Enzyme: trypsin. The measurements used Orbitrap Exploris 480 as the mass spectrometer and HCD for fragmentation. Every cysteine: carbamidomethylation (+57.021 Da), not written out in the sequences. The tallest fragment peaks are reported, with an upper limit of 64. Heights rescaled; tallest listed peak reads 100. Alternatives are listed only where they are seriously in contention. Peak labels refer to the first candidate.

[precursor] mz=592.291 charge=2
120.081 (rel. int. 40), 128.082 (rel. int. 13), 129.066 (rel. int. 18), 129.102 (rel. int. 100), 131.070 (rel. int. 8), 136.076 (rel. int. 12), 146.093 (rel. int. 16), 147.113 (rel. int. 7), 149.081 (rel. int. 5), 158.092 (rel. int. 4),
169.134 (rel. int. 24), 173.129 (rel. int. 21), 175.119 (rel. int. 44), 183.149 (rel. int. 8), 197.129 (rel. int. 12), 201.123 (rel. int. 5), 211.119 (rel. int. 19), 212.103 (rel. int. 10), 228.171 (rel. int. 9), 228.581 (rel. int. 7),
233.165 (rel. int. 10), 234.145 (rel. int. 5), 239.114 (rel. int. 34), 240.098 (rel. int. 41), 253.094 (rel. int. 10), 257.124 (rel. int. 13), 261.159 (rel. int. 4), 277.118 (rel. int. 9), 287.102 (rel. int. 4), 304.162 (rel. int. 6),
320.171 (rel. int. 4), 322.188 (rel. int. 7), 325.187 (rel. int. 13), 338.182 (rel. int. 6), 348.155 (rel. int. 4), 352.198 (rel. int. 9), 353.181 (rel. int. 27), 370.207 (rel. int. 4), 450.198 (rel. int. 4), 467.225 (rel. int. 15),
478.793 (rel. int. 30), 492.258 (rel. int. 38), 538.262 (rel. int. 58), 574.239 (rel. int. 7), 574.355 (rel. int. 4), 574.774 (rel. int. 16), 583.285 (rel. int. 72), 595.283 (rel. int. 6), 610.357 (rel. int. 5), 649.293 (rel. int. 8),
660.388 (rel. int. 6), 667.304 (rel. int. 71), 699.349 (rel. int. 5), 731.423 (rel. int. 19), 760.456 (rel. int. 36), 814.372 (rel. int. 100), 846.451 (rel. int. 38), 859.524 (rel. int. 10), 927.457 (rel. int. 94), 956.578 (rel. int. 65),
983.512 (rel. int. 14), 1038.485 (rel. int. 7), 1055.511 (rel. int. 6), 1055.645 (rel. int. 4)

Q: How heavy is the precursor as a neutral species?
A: From (m/z − 1.00728) × 2 we get 1182.567 Da.

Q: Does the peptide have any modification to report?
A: No, there is none to report.

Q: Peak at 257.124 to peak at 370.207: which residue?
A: Taking the difference yields 113.083, in agreement with leucine or isoleucine (L/I), residue mass 113.084.

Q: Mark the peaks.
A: 814.372 (y6), 927.457 (y7), 583.285 (precursor-H2O 2+), 667.304 (y5), 538.262 (y4), 175.119 (y1), 240.098 (b2-NH3), 120.081 (imm. F), 239.114 (b2-H2O), 353.181 (b3-NH3), 467.225 (y3), 257.124 (b2), 136.076 (imm. Y), 233.165 (int LF-CO), 352.198 (b3-H2O), 277.118 (int FE), 649.293 (y5-H2O), 1038.485 (y8-NH3), 304.162 (y2), 1055.511 (y8), 699.349 (b6-H2O), 261.159 (int LF), 158.092 (y1-NH3), 348.155 (int FEA), 450.198 (y3-NH3), 370.207 (b3)

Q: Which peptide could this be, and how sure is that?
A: QQLFEAYER
Probability: 0.99

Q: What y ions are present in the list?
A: y1, y2, y3, y4, y5, y6, y7 and y8.

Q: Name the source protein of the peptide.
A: Centrosomal protein of 152 kDa (CEP152, O94986), residues 702 to 710.

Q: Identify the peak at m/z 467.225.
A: What appears at m/z 467.225 is y3, namely the last 3 residues (YER), charge 1+.